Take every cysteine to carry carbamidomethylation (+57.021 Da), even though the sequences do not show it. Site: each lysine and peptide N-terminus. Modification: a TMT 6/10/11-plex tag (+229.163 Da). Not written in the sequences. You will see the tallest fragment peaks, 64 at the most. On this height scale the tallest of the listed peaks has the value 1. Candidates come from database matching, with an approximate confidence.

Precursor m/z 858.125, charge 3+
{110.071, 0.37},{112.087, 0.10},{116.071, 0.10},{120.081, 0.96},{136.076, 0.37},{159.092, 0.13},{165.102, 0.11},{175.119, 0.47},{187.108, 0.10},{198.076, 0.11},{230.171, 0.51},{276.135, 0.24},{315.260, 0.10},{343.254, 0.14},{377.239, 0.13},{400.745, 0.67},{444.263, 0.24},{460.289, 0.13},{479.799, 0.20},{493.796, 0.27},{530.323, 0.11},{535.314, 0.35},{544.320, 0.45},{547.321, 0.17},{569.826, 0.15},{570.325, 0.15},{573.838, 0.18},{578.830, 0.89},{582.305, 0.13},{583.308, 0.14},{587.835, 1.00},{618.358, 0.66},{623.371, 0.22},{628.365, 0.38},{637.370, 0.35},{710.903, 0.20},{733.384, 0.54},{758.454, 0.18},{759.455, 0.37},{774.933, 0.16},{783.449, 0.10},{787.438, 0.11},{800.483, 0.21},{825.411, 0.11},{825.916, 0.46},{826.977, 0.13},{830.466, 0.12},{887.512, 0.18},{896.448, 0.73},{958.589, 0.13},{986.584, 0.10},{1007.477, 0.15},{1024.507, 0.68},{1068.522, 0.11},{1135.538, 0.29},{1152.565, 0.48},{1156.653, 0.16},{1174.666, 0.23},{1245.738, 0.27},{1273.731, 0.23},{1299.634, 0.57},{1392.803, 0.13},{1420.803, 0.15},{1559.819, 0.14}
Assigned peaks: 175.119 [y1 +R]; 460.289 [y4 +SVV]; 547.321 [y5 +S]; 618.358 [y6 +A]; 733.384 [y7 +D]; 896.448 [y8 +Y]; 1024.507 [y9 +Q]; 1152.565 [y10 +Q]; 1299.634 [y11 +F]; 800.483 [b5]; 400.745 [b5++]; 887.512 [b6 +S]; 444.263 [b6++]; 986.584 [b7 +V]; 493.796 [b7++]; 544.320 [b8++ +T]; 1174.666 [b9 +S]; 587.835 [b9++]; 1273.731 [b10 +V]; 637.370 [b10++]; 1420.803 [b11 +F]; 710.903 [b11++]; 774.933 [b12++ +Q]; 1007.477 [y9-NH3]; 1135.538 [y10-NH3]; 535.314 [b8-H2O++]; 1156.653 [b9-H2O]; 578.830 [b9-H2O++]; 628.365 [b10-H2O++]; 958.589 [a7]; 1245.738 [a10]; 1392.803 [a11]; 187.108 [int. VS]; 276.135 [int. FQ]; 112.087 [immonium R-NH3]; 120.081 [immonium F]; 136.076 [immonium Y]; 230.171 [whole tag]
Hits: {"RVSIDSVTSVFQQYDASSVVR": 0.99}
Modifications: only the fixed ones
Molecular formula: C109[13C]4H183N30[15N]O37
Intensity explained: 76%
Cleavages seen: 14 of 20
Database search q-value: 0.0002
Protein's organism: Synechococcus elongatus
Precursor neutral mass: 2571.353 Da
Stretches of unproven order: R1-D5, S18-V20

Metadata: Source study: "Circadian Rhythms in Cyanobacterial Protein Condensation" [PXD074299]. The sample comes from Synechococcus elongatus PCC 7942 = FACHB-805. The sample: strain: PCC 7942; time: dawn; extract: soluble supernatant fraction. Protease used: trypsin. Setup: Orbitrap Fusion Lumos, HCD.